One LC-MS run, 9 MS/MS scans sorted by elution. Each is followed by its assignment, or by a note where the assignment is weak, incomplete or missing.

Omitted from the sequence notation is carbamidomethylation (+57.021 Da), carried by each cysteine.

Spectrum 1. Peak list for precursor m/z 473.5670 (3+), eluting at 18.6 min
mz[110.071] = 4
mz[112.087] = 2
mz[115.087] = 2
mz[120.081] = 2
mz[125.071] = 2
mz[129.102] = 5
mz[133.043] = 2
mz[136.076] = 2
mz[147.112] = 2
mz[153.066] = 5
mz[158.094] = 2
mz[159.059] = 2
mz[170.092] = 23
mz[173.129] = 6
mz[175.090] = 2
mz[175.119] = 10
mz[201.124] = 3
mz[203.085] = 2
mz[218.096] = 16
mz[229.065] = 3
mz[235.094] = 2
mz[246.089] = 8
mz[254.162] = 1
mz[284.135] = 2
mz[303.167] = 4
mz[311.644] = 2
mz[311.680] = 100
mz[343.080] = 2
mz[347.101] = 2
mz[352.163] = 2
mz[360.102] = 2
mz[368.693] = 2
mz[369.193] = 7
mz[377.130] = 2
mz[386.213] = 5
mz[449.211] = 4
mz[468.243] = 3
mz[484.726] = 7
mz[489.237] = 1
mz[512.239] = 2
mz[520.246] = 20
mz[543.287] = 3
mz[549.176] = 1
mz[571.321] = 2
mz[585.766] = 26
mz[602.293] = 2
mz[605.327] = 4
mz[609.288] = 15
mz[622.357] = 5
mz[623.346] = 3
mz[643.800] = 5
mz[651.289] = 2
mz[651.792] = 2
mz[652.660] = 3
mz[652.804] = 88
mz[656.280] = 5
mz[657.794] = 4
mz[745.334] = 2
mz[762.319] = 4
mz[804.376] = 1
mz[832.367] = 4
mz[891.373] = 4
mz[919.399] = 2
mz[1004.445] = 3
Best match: ISGRIECESPNR at M+1
Match confidence: secure
Modifications: only the fixed ones
Molecular formula: C56H96N20O21S
Calculated mass: 1416.6780 Da
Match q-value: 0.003
Fragment assignments: 112.087 = R-NH3 immonium, 133.043 = C(cam) immonium, 158.094 = y1-NH3, 173.129 = a2, 175.119 = y1, 201.124 = b2, 386.213 = y3, 602.293 = y5, 609.288 = y10 2+, 643.800 = y11-H2O 2+, 652.804 = y11 2+, 762.319 = y6, 1004.445 = y8

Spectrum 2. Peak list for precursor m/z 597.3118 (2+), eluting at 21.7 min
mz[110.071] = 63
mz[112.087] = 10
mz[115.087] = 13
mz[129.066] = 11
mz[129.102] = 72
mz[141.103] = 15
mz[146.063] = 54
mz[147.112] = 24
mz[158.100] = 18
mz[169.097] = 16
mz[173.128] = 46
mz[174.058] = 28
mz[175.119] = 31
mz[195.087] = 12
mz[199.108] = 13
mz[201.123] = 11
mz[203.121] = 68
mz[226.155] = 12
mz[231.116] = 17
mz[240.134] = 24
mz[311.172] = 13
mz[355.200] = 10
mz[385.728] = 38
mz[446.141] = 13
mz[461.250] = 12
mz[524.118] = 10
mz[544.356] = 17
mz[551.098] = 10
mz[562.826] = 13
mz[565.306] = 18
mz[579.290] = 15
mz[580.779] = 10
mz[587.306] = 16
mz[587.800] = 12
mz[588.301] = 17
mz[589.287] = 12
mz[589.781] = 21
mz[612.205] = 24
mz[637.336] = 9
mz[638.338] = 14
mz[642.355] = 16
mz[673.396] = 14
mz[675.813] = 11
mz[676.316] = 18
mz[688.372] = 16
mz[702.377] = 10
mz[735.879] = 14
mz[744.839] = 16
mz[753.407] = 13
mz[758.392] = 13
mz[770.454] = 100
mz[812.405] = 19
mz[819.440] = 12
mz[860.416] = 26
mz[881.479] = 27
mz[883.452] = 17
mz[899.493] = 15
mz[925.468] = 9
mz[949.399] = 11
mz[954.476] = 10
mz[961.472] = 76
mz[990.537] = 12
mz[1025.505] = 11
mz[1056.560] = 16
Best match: PAAAAAM(ox)APPGPR
Match confidence: outside chance
Lower-ranked matches: PAAAAAMAPP(ox)GPR [outside chance]
Too few site-determining ions to place the modification firmly.
Fragment assignments for the first candidate: 112.087 = R-NH3 immonium, 141.103 = a2, 169.097 = b2, 175.119 = y1, 240.134 = b3, 311.172 = b4, 565.306 = p-CH4SO 2+, 588.301 = p-H2O 2+, 812.405 = y8, 883.452 = y9, 954.476 = y10, 1025.505 = y11

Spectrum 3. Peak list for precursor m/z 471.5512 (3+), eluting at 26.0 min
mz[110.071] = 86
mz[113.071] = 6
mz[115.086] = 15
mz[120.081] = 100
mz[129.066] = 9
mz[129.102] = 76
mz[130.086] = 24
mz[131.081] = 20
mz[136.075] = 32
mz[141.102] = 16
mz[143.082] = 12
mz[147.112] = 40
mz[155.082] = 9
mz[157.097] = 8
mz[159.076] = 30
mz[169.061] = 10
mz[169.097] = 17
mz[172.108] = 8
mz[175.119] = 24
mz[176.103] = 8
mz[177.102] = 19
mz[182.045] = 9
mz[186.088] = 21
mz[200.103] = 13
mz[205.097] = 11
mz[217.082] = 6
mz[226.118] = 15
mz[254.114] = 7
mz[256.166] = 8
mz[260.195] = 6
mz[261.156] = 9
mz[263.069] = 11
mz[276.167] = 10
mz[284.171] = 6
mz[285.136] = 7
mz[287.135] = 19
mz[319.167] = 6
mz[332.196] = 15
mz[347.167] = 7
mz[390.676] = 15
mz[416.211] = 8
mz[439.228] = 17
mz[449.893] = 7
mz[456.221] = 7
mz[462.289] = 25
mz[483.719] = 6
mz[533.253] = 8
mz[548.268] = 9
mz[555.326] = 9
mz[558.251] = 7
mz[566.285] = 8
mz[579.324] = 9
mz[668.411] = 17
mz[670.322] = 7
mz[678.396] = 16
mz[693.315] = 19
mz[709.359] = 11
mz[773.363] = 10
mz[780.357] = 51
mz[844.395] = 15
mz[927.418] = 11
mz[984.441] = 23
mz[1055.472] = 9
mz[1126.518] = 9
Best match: TGQAAGFSYT(-h2o)DANK
Match confidence: outside chance
Lower-ranked matches: TGQAAGFS(-h2o)YTDANK [outside chance]; TGQAAGFSYTD(-h2o)ANK [outside chance]
Too few site-determining ions to place the modification firmly.
Fragment assignments for the first candidate: 115.086 = int. AA-CO, 120.081 = F immonium, 129.066 = int. AG, 129.102 = y1-H2O, 130.086 = y1-NH3, 131.081 = y2 2+, 136.075 = Y immonium, 143.082 = int. AA, 147.112 = y1, 159.076 = b2, 172.108 = int. QA-CO, 177.102 = int. GF-CO, 186.088 = int. GQ, 200.103 = int. QA, 205.097 = int. GF, 261.156 = y2, 287.135 = b3, 332.196 = y3, 347.167 = y6 2+, 390.676 = y7 2+, 483.719 = y9-H2O 2+, 693.315 = y6, 780.357 = y7, 927.418 = y8, 984.441 = y9, 1055.472 = y10, 1126.518 = y11

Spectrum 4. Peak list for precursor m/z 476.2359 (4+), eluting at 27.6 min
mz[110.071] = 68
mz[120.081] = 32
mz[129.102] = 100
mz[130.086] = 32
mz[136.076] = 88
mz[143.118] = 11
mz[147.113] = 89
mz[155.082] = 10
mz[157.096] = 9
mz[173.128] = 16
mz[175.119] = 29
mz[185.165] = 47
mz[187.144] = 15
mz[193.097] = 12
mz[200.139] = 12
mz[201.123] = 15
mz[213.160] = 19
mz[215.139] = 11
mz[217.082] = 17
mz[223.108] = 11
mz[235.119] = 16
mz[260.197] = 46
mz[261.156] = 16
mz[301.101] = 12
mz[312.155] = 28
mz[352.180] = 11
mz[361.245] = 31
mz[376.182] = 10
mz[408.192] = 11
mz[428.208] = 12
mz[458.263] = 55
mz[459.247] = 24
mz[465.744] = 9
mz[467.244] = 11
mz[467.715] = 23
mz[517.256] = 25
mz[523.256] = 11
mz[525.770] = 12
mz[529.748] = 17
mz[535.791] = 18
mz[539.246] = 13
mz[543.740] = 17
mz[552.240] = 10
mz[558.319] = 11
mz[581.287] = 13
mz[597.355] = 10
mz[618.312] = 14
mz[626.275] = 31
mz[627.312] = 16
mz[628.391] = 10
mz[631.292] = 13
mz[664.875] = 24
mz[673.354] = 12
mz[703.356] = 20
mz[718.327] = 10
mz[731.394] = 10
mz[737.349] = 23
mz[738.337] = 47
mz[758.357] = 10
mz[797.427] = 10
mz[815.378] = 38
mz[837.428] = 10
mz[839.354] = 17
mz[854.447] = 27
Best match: KRNYENLDQLSYDNK at M+2
Match confidence: secure
Modifications: none
Molecular formula: C81H126N24O29
Calculated mass: 1898.9123 Da
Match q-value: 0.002
Fragment assignments: 129.102 = y1-H2O, 130.086 = y1-NH3, 136.076 = Y immonium, 147.113 = y1, 261.156 = y2, 376.182 = y3, 517.256 = b8 2+, 539.246 = y4, 581.287 = b9 2+, 626.275 = y5

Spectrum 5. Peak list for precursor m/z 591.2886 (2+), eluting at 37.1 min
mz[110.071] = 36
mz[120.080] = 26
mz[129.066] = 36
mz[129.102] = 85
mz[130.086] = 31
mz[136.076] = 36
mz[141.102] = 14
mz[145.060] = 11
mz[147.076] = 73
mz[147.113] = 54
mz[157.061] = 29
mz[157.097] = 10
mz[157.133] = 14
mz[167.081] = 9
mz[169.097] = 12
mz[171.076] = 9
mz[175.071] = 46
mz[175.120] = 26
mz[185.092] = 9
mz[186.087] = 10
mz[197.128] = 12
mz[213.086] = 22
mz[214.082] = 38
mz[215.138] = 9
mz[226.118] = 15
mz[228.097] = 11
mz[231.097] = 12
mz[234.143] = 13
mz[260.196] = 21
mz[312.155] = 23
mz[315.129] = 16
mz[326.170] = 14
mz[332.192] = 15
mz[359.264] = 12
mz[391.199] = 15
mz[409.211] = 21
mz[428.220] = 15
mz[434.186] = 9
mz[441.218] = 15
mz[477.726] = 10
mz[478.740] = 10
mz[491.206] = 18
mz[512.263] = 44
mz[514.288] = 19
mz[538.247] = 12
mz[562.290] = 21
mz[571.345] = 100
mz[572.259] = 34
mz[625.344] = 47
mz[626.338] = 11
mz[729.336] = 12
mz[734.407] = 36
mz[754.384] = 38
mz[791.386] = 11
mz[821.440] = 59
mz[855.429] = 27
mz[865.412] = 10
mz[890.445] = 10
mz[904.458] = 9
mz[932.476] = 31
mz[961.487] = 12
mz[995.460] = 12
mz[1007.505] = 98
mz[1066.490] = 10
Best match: SSGT(fo)SYPDVLK
Match confidence: favoured
Lower-ranked matches: SSGTS(fo)YPDVLK [outside chance]
Too few site-determining ions to place the modification firmly.
Fragment assignments for the first candidate: 129.102 = y1-H2O, 130.086 = y1-NH3, 136.076 = Y immonium, 145.060 = int. SG, 147.076 = a2, 147.113 = y1, 157.061 = b2-H2O, 175.071 = b2, 185.092 = int. PD-CO, 213.086 = int. PD, 214.082 = b3-H2O, 260.196 = y2, 312.155 = int. PDV, 359.264 = y3, 571.345 = y5, 734.407 = y6, 821.440 = y7, 932.476 = y8-H2O, 1007.505 = y9

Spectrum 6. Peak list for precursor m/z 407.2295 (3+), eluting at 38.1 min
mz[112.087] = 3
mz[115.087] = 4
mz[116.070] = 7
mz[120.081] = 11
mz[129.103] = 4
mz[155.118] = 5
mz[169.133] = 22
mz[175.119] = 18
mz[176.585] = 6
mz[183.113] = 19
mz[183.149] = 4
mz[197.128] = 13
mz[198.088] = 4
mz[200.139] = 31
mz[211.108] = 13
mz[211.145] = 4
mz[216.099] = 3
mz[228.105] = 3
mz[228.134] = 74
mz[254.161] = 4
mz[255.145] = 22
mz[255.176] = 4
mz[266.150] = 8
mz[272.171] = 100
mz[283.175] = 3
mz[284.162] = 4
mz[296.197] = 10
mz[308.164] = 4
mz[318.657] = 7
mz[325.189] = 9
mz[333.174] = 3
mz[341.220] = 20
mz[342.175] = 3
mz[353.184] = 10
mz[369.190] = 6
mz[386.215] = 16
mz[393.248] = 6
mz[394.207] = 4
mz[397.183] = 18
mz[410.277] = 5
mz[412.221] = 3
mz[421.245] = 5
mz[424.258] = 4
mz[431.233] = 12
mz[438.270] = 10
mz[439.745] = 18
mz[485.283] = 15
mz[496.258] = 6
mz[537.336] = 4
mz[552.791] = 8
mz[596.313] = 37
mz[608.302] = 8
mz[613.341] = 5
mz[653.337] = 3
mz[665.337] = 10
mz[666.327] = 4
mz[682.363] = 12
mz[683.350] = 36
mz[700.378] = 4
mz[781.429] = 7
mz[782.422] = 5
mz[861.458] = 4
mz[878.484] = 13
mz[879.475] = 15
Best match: LNIPVSQ(-nh3)VNPR
Match confidence: favoured
Fragment assignments: 112.087 = R-NH3 immonium, 169.133 = int. PV-CO, 175.119 = y1, 183.149 = int. IP-CO, 197.128 = int. PV, 200.139 = a2, 211.108 = b2-NH3, 211.145 = int. IP, 228.134 = b2, 254.161 = y2-H2O, 255.145 = y2-NH3, 266.150 = int. PVS-H2O, 272.171 = y2, 284.162 = int. PVS, 325.189 = int. NIP, 333.174 = y6-H2O 2+, 341.220 = b3, 342.175 = y6 2+, 369.190 = y3-NH3, 386.215 = y3, 410.277 = a4, 421.245 = b4-NH3, 424.258 = int. NIPV, 431.233 = y8-H2O 2+, 438.270 = b4, 485.283 = y4, 537.336 = b5, 596.313 = y5, 608.302 = int. PVSQ(-nh3)VN, 665.337 = y6-H2O, 666.327 = y6-NH3, 683.350 = y6, 782.422 = y7, 861.458 = y8-H2O, 879.475 = y8

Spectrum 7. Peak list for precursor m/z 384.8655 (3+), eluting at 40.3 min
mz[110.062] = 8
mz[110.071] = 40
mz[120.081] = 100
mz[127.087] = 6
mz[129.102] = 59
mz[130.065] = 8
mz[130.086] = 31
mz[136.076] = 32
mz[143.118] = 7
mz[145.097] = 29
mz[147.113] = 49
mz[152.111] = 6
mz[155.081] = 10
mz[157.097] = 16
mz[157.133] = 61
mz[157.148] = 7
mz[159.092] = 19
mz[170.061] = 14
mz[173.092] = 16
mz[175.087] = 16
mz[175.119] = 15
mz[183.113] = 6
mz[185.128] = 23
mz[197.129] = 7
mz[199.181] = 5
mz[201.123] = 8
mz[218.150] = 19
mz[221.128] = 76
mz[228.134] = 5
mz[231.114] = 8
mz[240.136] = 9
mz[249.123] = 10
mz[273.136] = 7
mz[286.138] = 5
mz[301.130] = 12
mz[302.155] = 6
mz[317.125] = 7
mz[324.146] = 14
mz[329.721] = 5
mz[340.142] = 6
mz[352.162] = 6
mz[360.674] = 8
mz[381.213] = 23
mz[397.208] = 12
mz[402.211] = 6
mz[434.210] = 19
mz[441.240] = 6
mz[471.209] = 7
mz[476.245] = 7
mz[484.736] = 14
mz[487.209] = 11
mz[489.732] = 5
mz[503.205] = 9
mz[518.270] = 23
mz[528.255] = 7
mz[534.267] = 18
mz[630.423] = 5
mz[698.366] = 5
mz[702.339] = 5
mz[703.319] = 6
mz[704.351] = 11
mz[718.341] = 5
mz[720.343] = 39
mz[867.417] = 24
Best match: LATFW(ox)HYAK
Match confidence: uncertain
Lower-ranked matches: LATFWH(ox)YAK [outside chance]
Too few site-determining ions to place the modification firmly.
Fragment assignments for the first candidate: 110.071 = H immonium, 120.081 = F immonium, 129.102 = y1-H2O, 130.086 = y1-NH3, 136.076 = Y immonium, 145.097 = int. AT-CO, 147.113 = y1, 155.081 = int. AT-H2O, 157.133 = a2, 159.092 = W immonium, 173.092 = int. AT, 185.128 = b2, 201.123 = y2-NH3, 218.150 = y2, 221.128 = int. TF-CO, 231.114 = int. TF-H2O, 249.123 = int. TF, 273.136 = int. HY-CO, 301.130 = int. HY, 340.142 = int. W(ox)H, 352.162 = y5-NH3 2+, 360.674 = y5 2+, 381.213 = y3, 434.210 = y6 2+, 484.736 = y7 2+, 487.209 = int. FW(ox)H, 503.205 = int. W(ox)HY, 518.270 = y4, 703.319 = y5-NH3, 720.343 = y5, 867.417 = y6

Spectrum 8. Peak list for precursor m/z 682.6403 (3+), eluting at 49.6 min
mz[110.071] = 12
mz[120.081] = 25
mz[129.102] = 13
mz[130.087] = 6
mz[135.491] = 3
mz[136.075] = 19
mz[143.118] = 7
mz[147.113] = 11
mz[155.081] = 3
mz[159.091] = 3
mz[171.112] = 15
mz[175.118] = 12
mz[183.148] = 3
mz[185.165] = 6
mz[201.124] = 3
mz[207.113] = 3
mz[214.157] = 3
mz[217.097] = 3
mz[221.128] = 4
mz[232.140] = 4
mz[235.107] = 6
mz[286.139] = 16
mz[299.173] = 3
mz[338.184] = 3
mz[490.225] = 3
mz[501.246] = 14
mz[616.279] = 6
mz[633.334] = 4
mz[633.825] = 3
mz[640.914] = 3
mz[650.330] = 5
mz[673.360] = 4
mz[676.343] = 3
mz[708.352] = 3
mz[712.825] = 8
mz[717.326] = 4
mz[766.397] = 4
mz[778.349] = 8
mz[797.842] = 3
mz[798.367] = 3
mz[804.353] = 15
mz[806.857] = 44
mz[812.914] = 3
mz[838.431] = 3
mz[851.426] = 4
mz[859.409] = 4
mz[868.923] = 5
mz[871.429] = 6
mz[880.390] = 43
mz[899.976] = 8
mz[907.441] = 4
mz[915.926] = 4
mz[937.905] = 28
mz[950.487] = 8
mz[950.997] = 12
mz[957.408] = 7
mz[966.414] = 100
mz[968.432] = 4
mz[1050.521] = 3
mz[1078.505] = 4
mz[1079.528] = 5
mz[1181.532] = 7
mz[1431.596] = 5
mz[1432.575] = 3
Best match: IGDFGMSRDVYSTDYYR at M+1
Match confidence: secure
Modifications: none
Molecular formula: C90H129N23O30S
Calculated mass: 2043.8996 Da
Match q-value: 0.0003
Fragment assignments: 120.081 = F immonium, 136.075 = Y immonium, 143.118 = a2, 171.112 = b2, 175.118 = y1, 286.139 = b3, 338.184 = y2, 490.225 = b5, 501.246 = y3, 616.279 = y4, 712.825 = y11 2+, 717.326 = y5, 778.349 = y12 2+, 797.842 = y13-H2O 2+, 804.353 = y6, 806.857 = y13 2+, 880.390 = y14 2+, 937.905 = y15 2+, 957.408 = y16-H2O 2+, 966.414 = y16 2+, 1078.505 = b10, 1181.532 = y9

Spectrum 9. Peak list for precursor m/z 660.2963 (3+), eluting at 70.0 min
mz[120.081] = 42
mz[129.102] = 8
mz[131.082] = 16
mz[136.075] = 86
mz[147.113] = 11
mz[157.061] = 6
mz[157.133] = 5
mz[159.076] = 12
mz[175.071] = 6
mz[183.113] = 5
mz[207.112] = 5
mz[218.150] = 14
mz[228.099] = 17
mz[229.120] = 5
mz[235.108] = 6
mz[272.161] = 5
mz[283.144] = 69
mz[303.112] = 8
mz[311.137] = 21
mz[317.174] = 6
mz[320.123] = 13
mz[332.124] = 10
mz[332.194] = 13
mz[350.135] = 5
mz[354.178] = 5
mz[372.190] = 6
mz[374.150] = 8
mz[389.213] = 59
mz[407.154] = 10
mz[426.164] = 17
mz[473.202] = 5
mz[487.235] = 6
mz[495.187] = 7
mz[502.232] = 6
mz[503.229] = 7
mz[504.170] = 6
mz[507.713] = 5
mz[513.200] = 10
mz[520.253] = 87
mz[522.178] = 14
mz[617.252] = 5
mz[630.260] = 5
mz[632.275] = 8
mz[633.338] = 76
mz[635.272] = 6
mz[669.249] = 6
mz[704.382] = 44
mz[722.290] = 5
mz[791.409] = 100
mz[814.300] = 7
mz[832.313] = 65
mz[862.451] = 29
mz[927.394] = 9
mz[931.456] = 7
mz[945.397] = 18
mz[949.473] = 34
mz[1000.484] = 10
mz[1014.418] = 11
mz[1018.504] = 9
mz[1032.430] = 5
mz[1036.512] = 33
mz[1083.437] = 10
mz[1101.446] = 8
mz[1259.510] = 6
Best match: YFDSFGDLSS(-h2o)ASAIM(ox)GNAK
Match confidence: uncertain
Lower-ranked matches: YFDSFGDLS(-h2o)SASAIM(ox)GNAK [outside chance]; YFDSFGDLSSAS(-h2o)AIM(ox)GNAK [outside chance]
Too few site-determining ions to place the modification firmly.
Fragment assignments for the first candidate: 120.081 = F immonium, 129.102 = y1-H2O, 131.082 = int. AS-CO, 136.075 = Y immonium, 147.113 = y1, 157.061 = int. SS(-h2o), 159.076 = int. AS, 207.112 = int. SF-CO, 218.150 = y2, 228.099 = int. SS(-h2o)A, 229.120 = int. DL, 235.108 = int. SF, 272.161 = int. SAI, 283.144 = a2, 311.137 = b2, 320.123 = int. FGD, 332.124 = int. FDS-H2O, 332.194 = y3, 350.135 = int. FDS, 372.190 = y4-NH3, 389.213 = y4, 407.154 = int. DSFG, 426.164 = b3, 495.187 = b4-H2O, 513.200 = b4, 814.300 = b7-H2O, 832.313 = b7, 927.394 = b8-H2O, 945.397 = b8, 1014.418 = b9-H2O, 1032.430 = b9, 1083.437 = b10-H2O, 1101.446 = b10, 1259.510 = b12

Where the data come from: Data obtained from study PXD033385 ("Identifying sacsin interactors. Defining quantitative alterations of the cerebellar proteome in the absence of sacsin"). Species in the dataset: Homo sapiens and Mus musculus. Conditions of this sample: strain: C57BL/6; material: cerebellum; genotype: wild type; extract: whole tissue lysate (8 M urea); method: Orbitrap Exploris 480. Digest: trypsin. Fragmentation was carried out by HCD.